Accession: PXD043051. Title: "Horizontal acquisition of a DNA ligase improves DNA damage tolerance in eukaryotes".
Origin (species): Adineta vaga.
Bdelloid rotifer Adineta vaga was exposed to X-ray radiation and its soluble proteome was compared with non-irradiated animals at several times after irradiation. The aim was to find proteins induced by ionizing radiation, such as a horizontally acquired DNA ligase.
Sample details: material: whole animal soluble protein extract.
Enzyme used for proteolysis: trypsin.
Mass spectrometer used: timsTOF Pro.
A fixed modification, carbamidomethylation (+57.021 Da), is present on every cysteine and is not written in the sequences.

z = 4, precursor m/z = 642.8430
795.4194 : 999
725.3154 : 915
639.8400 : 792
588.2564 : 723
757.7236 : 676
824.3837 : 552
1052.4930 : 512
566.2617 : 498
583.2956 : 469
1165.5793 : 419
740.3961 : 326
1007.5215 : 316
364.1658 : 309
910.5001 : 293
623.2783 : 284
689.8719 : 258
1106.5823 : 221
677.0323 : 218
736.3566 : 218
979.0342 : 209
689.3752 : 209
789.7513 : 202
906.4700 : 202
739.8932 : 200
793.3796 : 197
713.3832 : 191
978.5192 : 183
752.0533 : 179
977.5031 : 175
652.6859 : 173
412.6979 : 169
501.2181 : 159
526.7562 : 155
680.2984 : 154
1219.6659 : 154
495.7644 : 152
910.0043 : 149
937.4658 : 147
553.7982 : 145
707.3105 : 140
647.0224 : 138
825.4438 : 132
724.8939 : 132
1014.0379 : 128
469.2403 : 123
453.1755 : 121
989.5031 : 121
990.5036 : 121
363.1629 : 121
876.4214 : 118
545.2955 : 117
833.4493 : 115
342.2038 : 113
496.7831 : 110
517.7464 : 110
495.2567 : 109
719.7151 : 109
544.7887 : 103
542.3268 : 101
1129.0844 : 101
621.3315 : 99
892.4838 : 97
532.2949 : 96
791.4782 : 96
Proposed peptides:
1. ALIDEAHGLGLTVLLDLVHSHGCK 99%
Modifications: only the fixed ones
Error: -3.9 ppm
Intensity explained: 64%
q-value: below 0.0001
Observed mass: 2567.343 Da
Residues the ladder does not order: A1-L2, D4-E5, G8-G10, G22-K24
Fragment matches: 795.42 = y22+++ | 725.32 = y6 | 639.84 = y11++ | 588.26 = y5 | 757.72 = y21+++ | 824.38 = y7 | 1052.49 = y9 | 583.30 = y10++ | 1165.58 = y10 | 740.40 = y13++ isotope | 364.17 = y3 | 910.50 = y17++ isotope | 689.87 = y12++ isotope | 689.38 = y12++ | 739.89 = y13++ | 978.52 = y18++ | 977.50 = b10 | 652.69 = y18+++ | 412.70 = y7++ | 501.22 = y4 | 526.76 = y9++ | 910.00 = y17++ | 937.47 = y8 | 707.31 = y6-H2O | 1014.04 = y19++ | 469.24 = y8++ | 453.18 = internal DEAH | 363.16 = y6++ | 342.20 = internal LID | 517.75 = y9-H2O++